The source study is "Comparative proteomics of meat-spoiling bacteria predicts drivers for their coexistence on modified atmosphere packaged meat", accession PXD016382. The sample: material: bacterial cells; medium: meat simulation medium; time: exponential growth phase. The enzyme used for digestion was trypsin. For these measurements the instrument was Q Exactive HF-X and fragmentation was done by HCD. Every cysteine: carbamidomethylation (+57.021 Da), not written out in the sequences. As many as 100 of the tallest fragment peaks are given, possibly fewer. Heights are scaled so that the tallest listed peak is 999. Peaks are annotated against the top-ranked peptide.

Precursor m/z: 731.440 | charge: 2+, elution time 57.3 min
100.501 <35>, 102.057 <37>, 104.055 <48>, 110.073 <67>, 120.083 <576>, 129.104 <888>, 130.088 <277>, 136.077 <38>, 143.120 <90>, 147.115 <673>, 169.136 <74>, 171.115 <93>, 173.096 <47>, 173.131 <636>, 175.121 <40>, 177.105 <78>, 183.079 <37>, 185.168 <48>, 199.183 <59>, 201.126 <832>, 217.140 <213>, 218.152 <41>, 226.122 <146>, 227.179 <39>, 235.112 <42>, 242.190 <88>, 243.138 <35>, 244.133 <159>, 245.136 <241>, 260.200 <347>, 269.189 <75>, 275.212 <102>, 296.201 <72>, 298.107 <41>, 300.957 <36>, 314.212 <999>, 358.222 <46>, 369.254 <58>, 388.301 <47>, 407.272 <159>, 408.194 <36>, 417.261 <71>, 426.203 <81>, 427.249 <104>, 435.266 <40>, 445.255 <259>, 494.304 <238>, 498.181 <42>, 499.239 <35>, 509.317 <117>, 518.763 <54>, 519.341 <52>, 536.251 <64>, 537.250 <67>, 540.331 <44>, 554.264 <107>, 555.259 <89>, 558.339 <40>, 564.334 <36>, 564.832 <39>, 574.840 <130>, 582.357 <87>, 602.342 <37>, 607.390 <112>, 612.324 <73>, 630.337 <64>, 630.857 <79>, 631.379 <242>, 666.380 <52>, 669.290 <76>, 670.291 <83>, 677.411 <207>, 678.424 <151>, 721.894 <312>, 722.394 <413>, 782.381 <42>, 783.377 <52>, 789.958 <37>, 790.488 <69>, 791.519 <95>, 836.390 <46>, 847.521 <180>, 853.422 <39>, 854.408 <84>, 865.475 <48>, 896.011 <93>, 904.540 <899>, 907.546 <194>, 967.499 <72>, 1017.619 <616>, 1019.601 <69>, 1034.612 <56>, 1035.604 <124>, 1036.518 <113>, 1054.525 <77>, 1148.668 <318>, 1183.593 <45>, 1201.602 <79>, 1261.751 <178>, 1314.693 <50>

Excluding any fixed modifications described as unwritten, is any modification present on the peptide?
No, there is none to report.

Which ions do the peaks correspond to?
y1 +K 147.115
y2 +K 275.212
y3 +L 388.301
y4 +M 519.341
y6 +GT 677.411
y7 +I 790.488
y8 +G 847.521
y9 +G 904.540
y10 +L 1017.619
y10²⁺ 509.317
y11 +M 1148.668
y11²⁺ 574.840
y12 +L 1261.751
y12²⁺ 631.379
b2 +SI 201.126
b3 +L 314.212
b4 +M 445.255
b5 +L 558.339
y1-H2O 129.104
y1-NH3 130.088
b3-H2O 296.201
b4-H2O 427.249
b5-H2O 540.331
a2 173.131
a4 417.261
LG-CO internal 143.120
LG internal 171.115
IL-CO internal 199.183
LM-CO internal 217.140
IL internal 227.179
LK internal 242.190
LM internal 245.136
ILM internal 358.222
immonium M 104.055

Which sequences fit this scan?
{"SILMLGGIGTMLKK": "99%"}

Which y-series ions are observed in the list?
y1, y2, y3, y4, y6, y7, y8, y9, y10, y11 and y12.

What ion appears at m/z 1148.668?
m/z 1148.668 is assigned as y11, that is, the last 11 residues (MLGGIGTMLKK), charge 1+.

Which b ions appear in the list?
b2, b3, b4 and b5.

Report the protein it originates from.
Putative NAD-disulfide oxidoreductase (BTBSAS_220014, A0A2X0S4Y5, Brochothrix thermosphacta), residues 380 to 393 (other genes whose proteins hold it: 1).